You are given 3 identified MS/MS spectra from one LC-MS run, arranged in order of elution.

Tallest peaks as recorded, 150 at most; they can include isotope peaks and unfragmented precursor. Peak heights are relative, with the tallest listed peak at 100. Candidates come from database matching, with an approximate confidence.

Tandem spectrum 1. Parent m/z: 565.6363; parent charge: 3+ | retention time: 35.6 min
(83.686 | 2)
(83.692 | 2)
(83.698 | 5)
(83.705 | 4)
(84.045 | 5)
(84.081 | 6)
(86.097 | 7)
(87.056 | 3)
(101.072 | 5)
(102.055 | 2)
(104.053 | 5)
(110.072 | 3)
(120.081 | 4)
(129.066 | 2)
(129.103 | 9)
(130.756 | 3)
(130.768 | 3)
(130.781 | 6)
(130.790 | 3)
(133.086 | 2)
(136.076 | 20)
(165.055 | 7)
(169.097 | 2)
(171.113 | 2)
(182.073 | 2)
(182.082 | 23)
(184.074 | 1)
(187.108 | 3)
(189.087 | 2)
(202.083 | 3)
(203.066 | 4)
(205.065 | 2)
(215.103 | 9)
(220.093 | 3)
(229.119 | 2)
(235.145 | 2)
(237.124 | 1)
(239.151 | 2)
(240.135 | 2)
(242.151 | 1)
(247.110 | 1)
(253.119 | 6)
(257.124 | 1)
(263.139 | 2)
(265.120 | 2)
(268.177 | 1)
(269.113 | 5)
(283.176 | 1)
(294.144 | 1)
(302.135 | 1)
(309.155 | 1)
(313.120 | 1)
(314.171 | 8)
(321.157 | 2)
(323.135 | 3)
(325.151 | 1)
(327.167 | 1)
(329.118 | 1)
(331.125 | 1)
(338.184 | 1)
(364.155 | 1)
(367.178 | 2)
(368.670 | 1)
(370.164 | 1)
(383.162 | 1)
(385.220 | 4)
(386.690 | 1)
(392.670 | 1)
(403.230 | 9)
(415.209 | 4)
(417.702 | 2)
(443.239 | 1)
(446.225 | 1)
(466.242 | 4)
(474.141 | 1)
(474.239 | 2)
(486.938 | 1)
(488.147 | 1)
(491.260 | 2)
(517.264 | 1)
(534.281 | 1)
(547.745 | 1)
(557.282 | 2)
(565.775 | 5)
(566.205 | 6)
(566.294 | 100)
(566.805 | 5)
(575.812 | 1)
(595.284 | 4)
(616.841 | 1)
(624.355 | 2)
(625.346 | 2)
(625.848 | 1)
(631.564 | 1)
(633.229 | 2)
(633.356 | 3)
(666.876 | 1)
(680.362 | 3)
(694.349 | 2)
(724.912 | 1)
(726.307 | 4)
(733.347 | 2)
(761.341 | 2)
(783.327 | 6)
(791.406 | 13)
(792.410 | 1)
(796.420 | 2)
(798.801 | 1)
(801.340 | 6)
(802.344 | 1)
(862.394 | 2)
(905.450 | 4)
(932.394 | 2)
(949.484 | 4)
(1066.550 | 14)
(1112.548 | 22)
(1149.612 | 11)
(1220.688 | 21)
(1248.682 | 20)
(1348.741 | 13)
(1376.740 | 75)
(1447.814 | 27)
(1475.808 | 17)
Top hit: KRGSYRGGSISVQVNS - 0.90
Chemical formula: C70H119N25O24; Calculated mass: 1693.8860 Da; Mass error: +0.6 ppm; Explained intensity: 37%; Organism: Homo sapiens
Assignments: 84.045 (imm(Q-NH3)) | 84.081 (imm(K-NH3)) | 86.097 (imm(L/I)) | 87.056 (imm(N)) | 101.072 (imm(Q)) | 136.076 (imm(Y)) | 202.083 (y2-H2O+) | 203.066 (y2-NH3+) | 220.093 (y2+) | 268.177 (b2-NH3+) | 302.135 (y3-NH3+) | 466.242 (b9-H2O++) | 680.362 (b13-NH3++) | 1149.612 (b11+) | 1220.688 (a12+) | 1248.682 (b12+) | 1348.741 (a13+) | 1376.740 (b13+) | 1447.814 (a14+) | 1475.808 (b14+)

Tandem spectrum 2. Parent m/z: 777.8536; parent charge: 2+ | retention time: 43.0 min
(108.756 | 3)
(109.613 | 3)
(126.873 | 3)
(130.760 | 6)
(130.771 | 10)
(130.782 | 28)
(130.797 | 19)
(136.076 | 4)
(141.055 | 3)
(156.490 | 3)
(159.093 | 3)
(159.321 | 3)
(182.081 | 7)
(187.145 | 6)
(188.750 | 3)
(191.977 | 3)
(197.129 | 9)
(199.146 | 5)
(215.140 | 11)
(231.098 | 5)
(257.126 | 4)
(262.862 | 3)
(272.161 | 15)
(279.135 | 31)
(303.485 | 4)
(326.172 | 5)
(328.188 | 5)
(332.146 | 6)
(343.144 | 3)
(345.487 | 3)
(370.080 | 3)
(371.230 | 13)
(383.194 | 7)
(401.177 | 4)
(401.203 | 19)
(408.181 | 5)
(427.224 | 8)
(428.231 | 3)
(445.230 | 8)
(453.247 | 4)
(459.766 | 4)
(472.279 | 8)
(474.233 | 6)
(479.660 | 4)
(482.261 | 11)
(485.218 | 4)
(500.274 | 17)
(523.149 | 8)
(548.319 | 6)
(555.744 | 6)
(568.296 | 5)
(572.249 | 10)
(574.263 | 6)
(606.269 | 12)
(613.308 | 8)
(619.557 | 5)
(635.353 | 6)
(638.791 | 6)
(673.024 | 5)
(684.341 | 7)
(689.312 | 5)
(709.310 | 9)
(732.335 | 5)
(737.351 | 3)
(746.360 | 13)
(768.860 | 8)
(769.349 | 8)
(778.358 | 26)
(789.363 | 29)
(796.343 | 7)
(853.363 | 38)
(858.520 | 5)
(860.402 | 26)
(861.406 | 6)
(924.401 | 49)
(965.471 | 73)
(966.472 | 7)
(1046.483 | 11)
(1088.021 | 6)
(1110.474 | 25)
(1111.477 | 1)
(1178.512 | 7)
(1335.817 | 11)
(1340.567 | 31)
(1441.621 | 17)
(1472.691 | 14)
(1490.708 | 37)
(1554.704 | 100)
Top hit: LTETWAGSHSM(ox)RY - 0.99
Chemical formula: C67H99N19O22S; Calculated mass: 1553.6933 Da; Mass error: -0.4 ppm; Explained intensity: 46%
Assignments: 136.076 (imm(Y)) | 159.093 (imm(W)) | 182.081 (y1+) | 187.145 (a2+) | 197.129 (b2-H2O+) | 215.140 (b2+) | 326.172 (b3-H2O+) | 332.146 (TET internal) | 427.224 (b4-H2O+) | 428.231 (b4-H2O+ iso1) | 445.230 (b4+) | 485.218 (y3+) | 555.744 (y9++) | 572.249 (y4+) | 606.269 (y10++) | 684.341 (b6-H2O+) | 709.310 (y5+) | 769.349 (precursor-NH3++) | 789.363 (y7-CH4SO+) | 796.343 (y6+) | 853.363 (y7+) | 860.402 (y8-CH4SO+) | 861.406 (y8-CH4SO+ iso1) | 924.401 (y8+) | 1046.483 (y9-CH4SO+) | 1110.474 (y9+) | 1111.477 (y9+ iso1) | 1340.567 (y11+) | 1441.621 (y12+) | 1554.704 (precursor+)

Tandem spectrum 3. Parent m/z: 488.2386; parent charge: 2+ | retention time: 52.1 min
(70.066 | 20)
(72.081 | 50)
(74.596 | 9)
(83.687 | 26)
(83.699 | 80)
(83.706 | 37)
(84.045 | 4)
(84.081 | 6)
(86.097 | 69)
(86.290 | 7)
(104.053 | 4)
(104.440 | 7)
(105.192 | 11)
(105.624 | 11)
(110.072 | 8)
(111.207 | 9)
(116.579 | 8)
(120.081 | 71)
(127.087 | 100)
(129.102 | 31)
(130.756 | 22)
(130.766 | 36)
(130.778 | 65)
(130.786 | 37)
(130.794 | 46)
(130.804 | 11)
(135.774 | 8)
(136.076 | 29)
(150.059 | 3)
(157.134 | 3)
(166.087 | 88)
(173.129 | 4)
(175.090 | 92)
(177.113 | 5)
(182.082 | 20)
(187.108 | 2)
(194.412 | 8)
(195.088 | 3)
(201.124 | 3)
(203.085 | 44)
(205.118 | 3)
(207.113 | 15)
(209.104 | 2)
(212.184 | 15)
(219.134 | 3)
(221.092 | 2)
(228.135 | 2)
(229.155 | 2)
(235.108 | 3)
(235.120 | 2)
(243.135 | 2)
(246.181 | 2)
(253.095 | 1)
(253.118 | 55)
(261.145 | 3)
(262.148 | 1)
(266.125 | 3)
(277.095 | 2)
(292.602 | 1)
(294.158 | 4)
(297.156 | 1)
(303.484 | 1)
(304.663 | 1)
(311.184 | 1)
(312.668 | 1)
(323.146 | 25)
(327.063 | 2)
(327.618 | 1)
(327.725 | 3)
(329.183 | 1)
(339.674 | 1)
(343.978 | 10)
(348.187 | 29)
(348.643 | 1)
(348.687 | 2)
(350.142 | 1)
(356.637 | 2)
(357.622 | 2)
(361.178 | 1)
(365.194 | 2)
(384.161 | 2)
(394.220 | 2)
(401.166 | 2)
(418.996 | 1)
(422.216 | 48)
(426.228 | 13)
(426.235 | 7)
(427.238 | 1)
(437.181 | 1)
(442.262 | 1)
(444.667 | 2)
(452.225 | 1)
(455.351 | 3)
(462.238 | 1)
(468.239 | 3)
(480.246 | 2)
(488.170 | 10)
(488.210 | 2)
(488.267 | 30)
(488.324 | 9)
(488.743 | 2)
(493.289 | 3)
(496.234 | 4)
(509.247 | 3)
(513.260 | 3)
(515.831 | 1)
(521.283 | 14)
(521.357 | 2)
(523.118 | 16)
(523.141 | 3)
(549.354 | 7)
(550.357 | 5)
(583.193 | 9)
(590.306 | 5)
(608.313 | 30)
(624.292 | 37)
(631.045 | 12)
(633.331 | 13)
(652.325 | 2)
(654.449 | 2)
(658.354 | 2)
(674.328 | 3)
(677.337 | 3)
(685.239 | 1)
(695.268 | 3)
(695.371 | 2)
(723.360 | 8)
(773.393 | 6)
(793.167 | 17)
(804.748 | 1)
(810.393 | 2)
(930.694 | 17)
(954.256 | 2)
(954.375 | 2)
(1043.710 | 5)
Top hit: AMVGHQVSF - 0.99
Chemical formula: C43H66N12O12S; Calculated mass: 974.4644 Da; Mass error: -1.8 ppm; Explained intensity: 33%; Organism: Homo sapiens
Assignments: 72.081 (imm(V)) | 84.045 (imm(Q-NH3)) | 104.053 (imm(M)) | 110.072 (imm(H)) | 120.081 (imm(F)) | 166.087 (y1+) | 175.090 (a2+) | 203.085 (b2+) | 235.108 (y2-H2O+) | 253.118 (y2+) | 294.158 (VGH internal) | 323.146 (GHQ internal) | 365.194 (HQV internal) | 422.216 (VGHQ internal) | 452.225 (HQVS internal) | 462.238 (y4-H2O+) | 468.239 (a5+) | 480.246 (y4+) | 496.234 (b5+) | 624.292 (b6+) | 674.328 (y6+) | 695.371 (a7+) | 723.360 (b7+) | 773.393 (y7+) | 810.393 (b8+)

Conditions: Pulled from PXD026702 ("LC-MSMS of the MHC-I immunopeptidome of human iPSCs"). Taxon: Homo sapiens. Enzyme: none (no digestion step). Acquisition instrument: Q Exactive HF.